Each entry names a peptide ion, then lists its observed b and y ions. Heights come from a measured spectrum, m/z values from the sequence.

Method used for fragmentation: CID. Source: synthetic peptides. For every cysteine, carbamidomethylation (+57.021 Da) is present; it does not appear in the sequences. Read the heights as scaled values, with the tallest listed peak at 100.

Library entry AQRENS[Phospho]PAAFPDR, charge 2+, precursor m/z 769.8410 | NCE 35
[
290.146 <1%> = y2
338.674 <1%> = y6++
356.204 <5%> = b3
387.199 <45%> = y3
485.247 <11%> = b4
527.721 <3%> = y9++
534.267 <100%> = y4
592.243 <6%> = y10++
599.290 <10%> = b5
605.304 <32%> = y5
625.272 <3%> = b11++
670.293 <11%> = y11++
676.341 <14%> = y6
682.785 <2%> = b12++
734.322 <4%> = y12++
773.394 <5%> = y7
863.341 <1%> = b7
934.378 <12%> = b8
940.392 <4%> = y8
1005.415 <58%> = b9
1054.435 <23%> = y9
1152.483 <28%> = b10
1249.536 <1%> = b11
1364.563 <21%> = b12
]

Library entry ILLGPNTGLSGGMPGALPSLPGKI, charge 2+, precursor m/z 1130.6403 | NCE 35
[
397.281 <1%> = b4
414.271 <33%> = y4
527.355 <5%> = y5
608.377 <2%> = b6
614.387 <2%> = y6
691.379 <2%> = y15++
709.424 <2%> = b7
711.440 <100%> = y7
766.446 <1%> = b8
824.524 <20%> = y8
826.956 <2%> = y18++
879.530 <4%> = b9
895.561 <3%> = y9
932.503 <20%> = y20++
952.583 <7%> = y10
961.014 <32%> = y21++
966.562 <3%> = b10
1017.556 <28%> = y22++
1023.583 <2%> = b11
1049.635 <90%> = y11
1065.093 <1%> = b23++
1074.098 <2%> = y23++
1080.605 <4%> = b12
1180.676 <5%> = y12
1211.645 <40%> = b13
1237.697 <7%> = y13
1294.719 <17%> = y14
1365.719 <1%> = b15
1381.751 <22%> = y15
1436.757 <12%> = b16
1494.835 <4%> = y16
1549.841 <56%> = b17
1551.856 <33%> = y17
1652.904 <4%> = y18
1733.925 <3%> = b19
1847.010 <25%> = b20
1864.000 <1%> = y20
1921.021 <1%> = y21
]

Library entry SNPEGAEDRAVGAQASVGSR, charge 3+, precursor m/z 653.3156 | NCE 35
[
253.140 <1%> = y5++
262.151 <19%> = y2
319.172 <41%> = y3
352.688 <5%> = y7++
388.206 <3%> = y8++
416.717 <10%> = y9++
418.241 <36%> = y4
428.178 <4%> = b4
466.251 <14%> = y10++
478.707 <10%> = b9++
485.199 <4%> = b5
501.770 <4%> = y11++
505.273 <60%> = y5
514.226 <48%> = b10++
556.236 <4%> = b6
563.760 <100%> = b11++
576.310 <54%> = y6
579.821 <8%> = y12++
592.271 <44%> = b12++
627.789 <48%> = b13++
637.334 <7%> = y13++
685.279 <2%> = b7
691.818 <39%> = b14++
701.855 <1%> = y14++
704.369 <30%> = y7
727.337 <99%> = b15++
765.885 <3%> = y16++
770.853 <61%> = b16++
775.406 <18%> = y8
800.306 <2%> = b8
820.387 <68%> = b17++
830.406 <2%> = y17++
832.427 <63%> = y9
848.898 <45%> = b18++
878.932 <8%> = y18++
892.414 <27%> = b19++
931.496 <13%> = y10
935.954 <2%> = y19++
956.407 <5%> = b9
1027.444 <14%> = b10
1126.512 <9%> = b11
1183.534 <1%> = b12
1254.571 <2%> = b13
]

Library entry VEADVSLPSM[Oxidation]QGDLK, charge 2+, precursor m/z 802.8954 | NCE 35
[
397.689 <2%> = y7++
415.182 <5%> = b4
432.245 <1%> = y4
514.251 <7%> = b5
560.304 <2%> = y5
601.283 <3%> = b6
688.840 <3%> = y13++
707.339 <2%> = y6
714.367 <25%> = b7
753.361 <1%> = y14++
794.371 <8%> = y7
891.424 <100%> = y8
1004.508 <14%> = y9
1091.540 <37%> = y10
1173.546 <1%> = b11
1190.609 <4%> = y11
1305.635 <2%> = y12
1345.594 <3%> = b13
1376.673 <2%> = y13
1458.678 <3%> = b14
]

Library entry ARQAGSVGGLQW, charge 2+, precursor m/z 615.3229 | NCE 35
[
205.097 <15%> = y1
228.146 <8%> = b2
333.156 <31%> = y2
356.204 <21%> = b3
392.707 <3%> = b9++
427.241 <20%> = b4
446.240 <6%> = y3
449.249 <31%> = b10++
484.263 <14%> = b5
503.261 <8%> = y4
513.278 <100%> = b11++
560.283 <47%> = y5
571.295 <25%> = b6
579.804 <2%> = y11++
659.351 <19%> = y6
670.363 <84%> = b7
727.385 <24%> = b8
746.383 <9%> = y7
784.406 <20%> = b9
803.405 <12%> = y8
874.442 <6%> = y9
897.490 <83%> = b10
1002.500 <7%> = y10
1025.549 <56%> = b11
]

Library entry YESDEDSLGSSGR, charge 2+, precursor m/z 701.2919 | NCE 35
[
232.140 <2%> = y2
293.113 <27%> = b2
319.172 <9%> = y3
332.175 <1%> = y7++
380.145 <5%> = b3
406.204 <15%> = y4
463.226 <63%> = y5
495.172 <9%> = b4
555.239 <5%> = y11++
576.310 <17%> = y6
619.760 <2%> = y12++
624.215 <9%> = b5
663.342 <27%> = y7
739.242 <11%> = b6
778.369 <30%> = y8
826.274 <5%> = b7
907.412 <17%> = y9
939.358 <21%> = b8
996.379 <7%> = b9
1022.439 <15%> = y10
1083.411 <5%> = b10
1109.471 <100%> = y11
1170.443 <2%> = b11
1238.513 <2%> = y12
]